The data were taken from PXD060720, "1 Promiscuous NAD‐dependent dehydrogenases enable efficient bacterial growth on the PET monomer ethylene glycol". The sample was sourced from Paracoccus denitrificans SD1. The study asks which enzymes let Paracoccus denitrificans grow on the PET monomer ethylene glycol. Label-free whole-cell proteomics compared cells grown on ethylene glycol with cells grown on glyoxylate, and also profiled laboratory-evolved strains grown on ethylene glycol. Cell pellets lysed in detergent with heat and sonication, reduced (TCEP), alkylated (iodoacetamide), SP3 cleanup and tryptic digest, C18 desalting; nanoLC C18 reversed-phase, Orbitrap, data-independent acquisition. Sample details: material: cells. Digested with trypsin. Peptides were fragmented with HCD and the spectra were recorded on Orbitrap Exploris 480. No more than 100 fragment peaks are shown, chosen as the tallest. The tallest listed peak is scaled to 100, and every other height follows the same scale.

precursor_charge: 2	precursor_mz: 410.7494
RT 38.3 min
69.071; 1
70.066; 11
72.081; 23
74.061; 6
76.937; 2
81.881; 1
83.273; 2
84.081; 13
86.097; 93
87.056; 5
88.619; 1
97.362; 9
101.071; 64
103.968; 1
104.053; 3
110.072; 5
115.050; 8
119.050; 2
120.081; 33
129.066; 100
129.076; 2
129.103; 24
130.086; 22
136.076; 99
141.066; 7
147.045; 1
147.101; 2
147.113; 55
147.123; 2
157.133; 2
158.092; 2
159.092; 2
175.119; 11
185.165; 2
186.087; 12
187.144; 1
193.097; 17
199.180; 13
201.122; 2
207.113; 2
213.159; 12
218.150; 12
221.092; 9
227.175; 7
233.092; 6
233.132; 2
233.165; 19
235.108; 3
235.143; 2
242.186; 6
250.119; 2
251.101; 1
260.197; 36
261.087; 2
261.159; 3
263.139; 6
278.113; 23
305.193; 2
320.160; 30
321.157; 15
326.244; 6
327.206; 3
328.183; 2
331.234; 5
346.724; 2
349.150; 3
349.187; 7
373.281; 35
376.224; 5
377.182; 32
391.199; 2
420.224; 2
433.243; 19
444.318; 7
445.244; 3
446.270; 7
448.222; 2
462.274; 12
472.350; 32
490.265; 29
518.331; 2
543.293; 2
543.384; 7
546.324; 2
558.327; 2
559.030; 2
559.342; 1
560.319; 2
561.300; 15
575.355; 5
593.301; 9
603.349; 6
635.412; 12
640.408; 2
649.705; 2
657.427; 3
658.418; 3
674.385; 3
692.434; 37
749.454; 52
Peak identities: imm V at 72.081, imm K-NH3 at 84.081, imm L/I at 86.097, int. GG-CO at 87.056, a2 at 101.071, int. GG at 115.050, b2 at 129.066, y1-H2O at 129.103, y1-NH3 at 130.086, imm Y at 136.076, y1 at 147.113, a3 at 158.092, int. VL-CO at 185.165, b3 at 186.087, int. GY-CO at 193.097, int. LI-CO at 199.180, int. VL at 213.159, int. GY at 221.092, int. LI at 227.175, int. YV-CO at 235.143, y2-H2O at 242.186, y2 at 260.197, int. YV at 263.139, int. GGY at 278.113, int. GYV at 320.160, a4 at 321.157, int. VLI at 326.244, y6++ at 346.724, b4 at 349.150, y3 at 373.281, int. YVL at 376.224, int. GGYV at 377.182, a5 at 420.224, int. GYVL at 433.243, b5 at 448.222, y4 at 472.350, b6-H2O at 543.293, b6 at 561.300, y5 at 635.412, b7 at 674.385, y6 at 692.434, y7 at 749.454
Matches: {"AGGYVLIK": "99%"}
Formula: C39H65N9O10
Calculated mass: 819.4854 Da
Matched intensity: 77%
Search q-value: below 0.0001
Species: Paracoccus denitrificans
Precursor neutral mass: 819.484 Da